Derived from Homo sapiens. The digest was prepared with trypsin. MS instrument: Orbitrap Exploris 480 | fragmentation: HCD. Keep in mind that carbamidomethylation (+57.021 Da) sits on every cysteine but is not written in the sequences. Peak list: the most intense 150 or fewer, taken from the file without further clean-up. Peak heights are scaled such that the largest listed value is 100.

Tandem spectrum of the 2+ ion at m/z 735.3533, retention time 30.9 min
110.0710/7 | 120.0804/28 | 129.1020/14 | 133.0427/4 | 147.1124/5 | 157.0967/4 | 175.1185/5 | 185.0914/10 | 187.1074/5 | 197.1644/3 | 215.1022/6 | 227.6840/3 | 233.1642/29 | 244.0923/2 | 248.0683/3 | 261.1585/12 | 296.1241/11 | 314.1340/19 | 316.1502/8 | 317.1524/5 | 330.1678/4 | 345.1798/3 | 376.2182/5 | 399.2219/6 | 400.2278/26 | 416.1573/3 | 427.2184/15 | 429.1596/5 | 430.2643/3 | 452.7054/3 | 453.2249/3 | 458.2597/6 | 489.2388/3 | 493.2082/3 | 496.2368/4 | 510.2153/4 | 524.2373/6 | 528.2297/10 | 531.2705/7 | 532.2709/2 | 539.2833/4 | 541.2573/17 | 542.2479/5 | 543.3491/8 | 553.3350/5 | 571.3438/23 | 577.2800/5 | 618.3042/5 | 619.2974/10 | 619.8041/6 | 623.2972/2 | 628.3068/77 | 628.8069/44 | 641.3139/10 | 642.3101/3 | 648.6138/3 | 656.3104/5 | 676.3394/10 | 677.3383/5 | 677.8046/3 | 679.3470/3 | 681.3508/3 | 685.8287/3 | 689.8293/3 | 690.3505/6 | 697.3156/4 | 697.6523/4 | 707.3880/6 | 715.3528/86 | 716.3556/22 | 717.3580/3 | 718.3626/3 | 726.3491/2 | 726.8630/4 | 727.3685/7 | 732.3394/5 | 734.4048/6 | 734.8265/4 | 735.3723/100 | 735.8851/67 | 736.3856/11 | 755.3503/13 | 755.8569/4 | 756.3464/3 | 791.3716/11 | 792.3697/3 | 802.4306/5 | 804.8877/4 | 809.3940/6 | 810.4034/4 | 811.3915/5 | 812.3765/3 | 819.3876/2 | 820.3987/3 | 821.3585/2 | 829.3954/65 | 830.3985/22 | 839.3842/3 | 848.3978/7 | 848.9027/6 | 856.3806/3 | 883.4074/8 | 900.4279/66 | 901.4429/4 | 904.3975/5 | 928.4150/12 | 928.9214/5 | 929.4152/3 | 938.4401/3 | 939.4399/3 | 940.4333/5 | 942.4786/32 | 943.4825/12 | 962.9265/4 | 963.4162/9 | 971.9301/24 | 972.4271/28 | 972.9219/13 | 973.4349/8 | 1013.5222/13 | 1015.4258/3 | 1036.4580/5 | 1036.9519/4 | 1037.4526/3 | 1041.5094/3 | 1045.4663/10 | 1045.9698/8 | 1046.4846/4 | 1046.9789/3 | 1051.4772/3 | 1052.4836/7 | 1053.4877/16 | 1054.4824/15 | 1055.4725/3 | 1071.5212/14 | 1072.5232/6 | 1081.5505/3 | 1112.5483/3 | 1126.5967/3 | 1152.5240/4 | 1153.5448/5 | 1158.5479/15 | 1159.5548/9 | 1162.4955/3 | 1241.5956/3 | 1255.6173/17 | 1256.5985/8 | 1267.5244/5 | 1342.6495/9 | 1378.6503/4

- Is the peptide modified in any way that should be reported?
  No, none.

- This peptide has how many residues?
  13 residues.

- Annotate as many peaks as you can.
  175.1185 [y1 +R], 400.2278 [y3 +PQ], 531.2705 [y4 +M], 618.3042 [y5 +S], 715.3528 [y6 +P], 829.3954 [y7 +N], 942.4786 [y8 +I], 1071.5212 [y9 +E], 1158.5479 [y10 +S], 1255.6173 [y11 +P], 628.3068 [y11(2+)], 685.8287 [y12(2+) +D], 215.1022 [b2 +VD], 528.2297 [b5 +PSE], 641.3139 [b6 +I], 755.3503 [b7 +N], 939.4399 [b9 +PS], 811.3915 [y7-H2O], 812.3765 [y7-NH3], 619.2974 [y11-H2O(2+)], 510.2153 [b5-H2O], 623.2972 [b6-H2O], 1052.4836 [b10-H2O], 187.1074 [a2], 726.3491 [prec-H2O(2+)], 157.0967 [PS-CO internal], 185.0914 [PS internal], 296.1241 [PSE-H2O internal], 314.1340 [PSE internal], 330.1678 [SEI internal], 427.2184 [PSEI internal], 429.1596 [DPSE internal], 541.2573 [PSEIN internal], 532.2709 [y4 iso1], 619.8041 [y11-H2O(2+) iso1], 628.8069 [y11(2+) iso1], 716.3556 [y6 iso1], 717.3580 [y6 iso2], 718.3626 [y6 iso3], 830.3985 [y7 iso1], 943.4825 [y8 iso1], 1072.5232 [y9 iso1], 1159.5548 [y10 iso1]

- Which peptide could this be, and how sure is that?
  VDPSEINPSMPQR (confidence 99%)

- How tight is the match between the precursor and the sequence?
  The mass error is -4.1 ppm, as the calculated m/z is 735.3563.

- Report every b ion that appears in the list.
  b2, b5, b6, b7 and b9.

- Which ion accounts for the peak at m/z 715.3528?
  That peak, m/z 715.3528, is y6: the last 6 residues (PSMPQR), charge 1+.

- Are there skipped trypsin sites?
  No, none.